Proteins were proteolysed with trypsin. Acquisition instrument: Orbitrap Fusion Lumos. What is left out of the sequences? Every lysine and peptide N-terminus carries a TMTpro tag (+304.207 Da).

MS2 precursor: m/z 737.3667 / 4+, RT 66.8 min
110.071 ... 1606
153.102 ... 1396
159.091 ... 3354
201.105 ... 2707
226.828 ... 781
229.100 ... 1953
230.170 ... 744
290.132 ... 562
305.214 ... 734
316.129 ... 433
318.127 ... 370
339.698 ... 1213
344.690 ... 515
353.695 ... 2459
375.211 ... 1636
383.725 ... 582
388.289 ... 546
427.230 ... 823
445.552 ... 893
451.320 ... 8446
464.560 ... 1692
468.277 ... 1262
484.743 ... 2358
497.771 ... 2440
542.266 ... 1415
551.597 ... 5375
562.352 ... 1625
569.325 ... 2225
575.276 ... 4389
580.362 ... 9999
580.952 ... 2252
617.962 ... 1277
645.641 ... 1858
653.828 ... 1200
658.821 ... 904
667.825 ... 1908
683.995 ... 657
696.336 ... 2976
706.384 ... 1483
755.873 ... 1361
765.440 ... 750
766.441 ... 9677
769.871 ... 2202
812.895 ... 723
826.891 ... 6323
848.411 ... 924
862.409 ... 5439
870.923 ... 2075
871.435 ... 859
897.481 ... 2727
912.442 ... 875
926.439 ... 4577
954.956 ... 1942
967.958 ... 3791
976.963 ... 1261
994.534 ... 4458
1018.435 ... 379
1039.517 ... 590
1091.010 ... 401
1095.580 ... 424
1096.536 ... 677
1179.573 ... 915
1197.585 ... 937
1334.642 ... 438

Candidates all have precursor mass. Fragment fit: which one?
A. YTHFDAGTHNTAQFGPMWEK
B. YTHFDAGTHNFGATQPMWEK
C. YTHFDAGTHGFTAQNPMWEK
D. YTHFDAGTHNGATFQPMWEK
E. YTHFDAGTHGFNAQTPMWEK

E. Matched b and y ions stand at 22 for A, 26 for B, 25 for C, 22 for D and 32 for E.

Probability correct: 0.99
Fragment ions: immonium H at 110.071; immonium W at 159.091; int(PM-28) at 201.105; int(PM) at 229.100; int(MW-28) at 290.132; tag ion at 305.214; int(WE) at 316.129; int(MW) at 318.127; b3-18^2 at 344.690; b3^2 at 353.695; y3-17^2 at 375.211; y3^2 at 383.725; b4^2 at 427.230; b9^3 at 445.552; y1 at 451.320; b10^3 at 464.560; b1 at 468.277; b5^2 at 484.743; y5^2 at 497.771; b12^3 at 551.597; y2-18 at 562.352; b2 at 569.325; b13^3 at 575.276; y2 at 580.362; b14^3 at 617.962; b9-18^2 at 658.821; b9^2 at 667.825; b16^3 at 683.995; b10^2 at 696.336; b3 at 706.384; y3 at 766.441; b11^2 at 769.871; b12^2 at 826.891; b13^2 at 862.409; y4 at 897.481; b14^2 at 926.439; b15-18^2 at 967.958; b15^2 at 976.963; y5 at 994.534; b6 at 1039.517; b17^2 at 1091.010; y6 at 1095.580; b7 at 1096.536; b8-18 at 1179.573; b8 at 1197.585; b9 at 1334.642